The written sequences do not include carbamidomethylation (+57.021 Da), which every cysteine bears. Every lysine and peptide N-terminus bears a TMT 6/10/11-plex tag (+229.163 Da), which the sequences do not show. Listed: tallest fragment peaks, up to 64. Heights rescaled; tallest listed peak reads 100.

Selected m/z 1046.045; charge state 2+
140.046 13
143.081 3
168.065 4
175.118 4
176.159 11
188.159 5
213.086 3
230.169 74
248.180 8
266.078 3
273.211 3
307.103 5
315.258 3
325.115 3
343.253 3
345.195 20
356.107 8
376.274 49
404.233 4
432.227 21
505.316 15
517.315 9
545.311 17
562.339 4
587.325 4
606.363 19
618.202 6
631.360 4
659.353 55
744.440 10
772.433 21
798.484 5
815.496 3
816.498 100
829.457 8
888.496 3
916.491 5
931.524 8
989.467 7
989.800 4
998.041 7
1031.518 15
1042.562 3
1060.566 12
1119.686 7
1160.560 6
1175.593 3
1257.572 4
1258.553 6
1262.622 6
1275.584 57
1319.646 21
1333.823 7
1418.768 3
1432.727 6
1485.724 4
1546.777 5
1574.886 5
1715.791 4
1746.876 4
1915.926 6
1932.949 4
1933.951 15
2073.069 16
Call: DSLNIGSDEDPLTEK
Confidence: 99%
Modified residues: only the fixed ones; Chemical formula: C83[13C]8H149N19[15N]2O34; Calculated mass: 2090.0785 Da; Backbone bonds with an ion: 13 of 14; Protein: Phosphoinositide phospholipase C (NEMVEDRAFT_v1g174, A7RXP6); Position in protein: 9-23; Observed mass: 2090.075 Da
Peak labels: {"376.27": "y1", "505.32": "y2", "606.36": "y3", "816.50": "y5", "931.52": "y6", "1060.57": "y7", "1175.59": "y8", "1262.62": "y9", "1319.65": "y10", "1432.73": "y11", "1546.78": "y12", "1746.88": "y14", "345.20": "b1", "432.23": "b2", "545.31": "b3", "659.35": "b4", "772.43": "b5", "829.46": "b6", "916.49": "b7", "1031.52": "b8", "1160.56": "b9", "1275.58": "b10", "1485.72": "b12", "798.48": "y5-H2O", "1042.56": "y7-H2O", "1257.57": "b10-H2O", "1258.55": "b10-NH3", "404.23": "a2", "517.32": "a3", "631.36": "a4", "744.44": "a5", "888.50": "a7", "213.09": "int DP", "230.17": "cleaved tag"}

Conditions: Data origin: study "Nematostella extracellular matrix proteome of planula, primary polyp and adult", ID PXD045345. This one is from Nematostella vectensis. Sample details: material: decellularized mesoglea (extracellular matrix). Protease for the digest: trypsin. Instrument: Q Exactive.